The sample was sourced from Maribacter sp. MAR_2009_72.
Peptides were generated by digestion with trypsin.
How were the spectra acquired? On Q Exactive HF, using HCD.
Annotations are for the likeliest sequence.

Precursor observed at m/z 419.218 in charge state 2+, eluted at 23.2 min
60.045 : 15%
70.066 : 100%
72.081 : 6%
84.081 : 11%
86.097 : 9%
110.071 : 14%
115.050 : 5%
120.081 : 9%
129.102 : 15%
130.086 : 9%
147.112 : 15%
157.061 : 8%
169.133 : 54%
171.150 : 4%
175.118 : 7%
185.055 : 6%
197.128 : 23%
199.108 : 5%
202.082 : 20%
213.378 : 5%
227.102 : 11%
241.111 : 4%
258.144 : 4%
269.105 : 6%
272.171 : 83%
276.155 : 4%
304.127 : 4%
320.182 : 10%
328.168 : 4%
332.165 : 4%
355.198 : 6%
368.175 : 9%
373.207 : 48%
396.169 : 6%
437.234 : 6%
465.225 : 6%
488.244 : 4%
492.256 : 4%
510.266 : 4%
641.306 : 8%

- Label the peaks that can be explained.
  y1 = 147.112 | y2 = 276.155 | y3 = 373.207 | y4 = 510.266 | y5 = 641.306 | b2 = 197.128 | b3 = 328.168 | b4 = 465.225 | y1-H2O = 129.102 | y1-NH3 = 130.086 | y2-H2O = 258.144 | y3-H2O = 355.198 | y4-H2O = 492.256 | a2 = 169.133 | a4 = 437.234 | int(PE-CO) = 199.108 | int(PE) = 227.102 | int(MH-CO) = 241.111 | int(MH) = 269.105 | int(VMH) = 368.175 | imm(P) = 70.066 | imm(V) = 72.081 | imm(K-NH3) = 84.081 | imm(H) = 110.071

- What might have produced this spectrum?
  * PVMHPEK (prob. 0.99)

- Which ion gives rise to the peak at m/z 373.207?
  The signal at m/z 373.207 is annotated y3: the last 3 residues (PEK), charge 1+.

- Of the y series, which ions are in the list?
  y1, y2, y3, y4 and y5.

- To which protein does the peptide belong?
  3-isopropylmalate dehydratase large subunit (leuC, A0A1H4R443, Maribacter dokdonensis), residues 52 to 58.

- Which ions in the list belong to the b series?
  b2, b3 and b4.